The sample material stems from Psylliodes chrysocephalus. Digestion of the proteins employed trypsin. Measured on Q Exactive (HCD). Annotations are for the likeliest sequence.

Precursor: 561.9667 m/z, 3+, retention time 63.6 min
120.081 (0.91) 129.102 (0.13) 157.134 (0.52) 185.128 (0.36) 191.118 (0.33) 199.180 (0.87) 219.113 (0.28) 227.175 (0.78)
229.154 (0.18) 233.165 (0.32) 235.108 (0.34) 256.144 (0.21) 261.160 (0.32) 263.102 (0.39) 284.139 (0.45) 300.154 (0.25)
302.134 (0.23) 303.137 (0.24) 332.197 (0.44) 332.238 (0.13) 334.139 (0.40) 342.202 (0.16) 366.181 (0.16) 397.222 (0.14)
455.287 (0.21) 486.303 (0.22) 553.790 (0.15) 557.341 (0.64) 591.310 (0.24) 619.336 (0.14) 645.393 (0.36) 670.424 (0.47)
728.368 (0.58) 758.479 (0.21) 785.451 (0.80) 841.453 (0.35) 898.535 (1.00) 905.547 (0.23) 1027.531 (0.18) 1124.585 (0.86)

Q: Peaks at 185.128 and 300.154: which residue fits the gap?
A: The spacing of 115.026 matches aspartate (D), whose residue mass is 115.027.

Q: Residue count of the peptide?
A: Number of residues: 14.

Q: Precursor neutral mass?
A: From (m/z − 1.00728) × 3 we get 1682.878 Da.

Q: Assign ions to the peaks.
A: 591.310 is y5, 728.368 is y6, 841.453 is y7, 1027.531 is y8, 1124.585 is y9, 619.336 is y10++, 185.128 is b2, 300.154 is b3, 553.790 is y9-H2O++, 157.134 is a2, 334.139 is ADF internal, 397.222 is LPW internal, 120.081 is immonium F

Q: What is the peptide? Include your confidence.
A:
#1 IADFLPWIHTTVRD | 99%

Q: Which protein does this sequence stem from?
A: CLIP domain-containing serine protease (PSYICH_LOCUS7476, A0A9P0CWK1), residues 377 to 390.

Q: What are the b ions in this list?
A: b2 and b3.

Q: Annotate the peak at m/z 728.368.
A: m/z 728.368 corresponds to y6, i.e. the last 6 residues (HTTVRD), charge 1+.